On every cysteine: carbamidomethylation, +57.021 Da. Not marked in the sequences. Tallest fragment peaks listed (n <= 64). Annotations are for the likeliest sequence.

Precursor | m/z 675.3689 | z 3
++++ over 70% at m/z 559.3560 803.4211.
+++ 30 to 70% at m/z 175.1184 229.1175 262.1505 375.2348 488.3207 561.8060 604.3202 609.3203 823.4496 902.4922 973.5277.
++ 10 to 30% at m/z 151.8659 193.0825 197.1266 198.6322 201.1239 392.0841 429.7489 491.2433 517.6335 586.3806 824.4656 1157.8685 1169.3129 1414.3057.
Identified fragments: 175.1184 y1 +R; 262.1505 y2 +S; 375.2348 y3 +L; 488.3207 y4 +L; 559.3560 y5 +A; 803.4211 y7 +ED; 902.4922 y8 +V; 973.5277 y9 +A; 823.4496 b8; 609.3203 b6-H2O; 197.1266 internal-PV; 201.1239 internal-LS; 229.1175 internal-DL
Suggested sequence: IPTDLSPVVEAVEDALLSR
ID confidence: firm, 99%
Close rivals: n/a
Mods: none; Explained intensity: 64%; Precursor neutral mass: 2023.085 Da; Order not fixed by the main ion series: I1-V8, V9-E10, E13-D14

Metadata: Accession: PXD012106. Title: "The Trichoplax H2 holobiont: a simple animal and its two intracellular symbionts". The sample was obtained from Trichoplax sp. H2. The sample: material: whole animals. Peptides were produced with trypsin as the protease. How were the spectra acquired? On Q Exactive, using HCD.